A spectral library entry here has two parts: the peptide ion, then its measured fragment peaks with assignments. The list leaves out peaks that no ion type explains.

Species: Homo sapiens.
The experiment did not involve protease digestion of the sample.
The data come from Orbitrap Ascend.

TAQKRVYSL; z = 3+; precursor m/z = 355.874
* 132.102: 28 y1
* 136.076: 88 imm Y
* 145.097: 100 a2
* 173.092: 21 b2
* 201.123: 9 y2-H2O
* 219.134: 17 y2
* 301.151: 4 b3
* 473.777: 4 y8-H2O 2+
* 482.782: 14 y8 2+
* 547.336: 7 internal KRVY
* 567.331: 4 b5-H2O
* 585.348: 5 b5
* 637.362: 5 y5
* 684.412: 6 b6
* 765.460: 21 y6
* 906.518: 29 a8
* 916.501: 13 b8-H2O
* 934.512: 22 b8
Estimated probability: 99%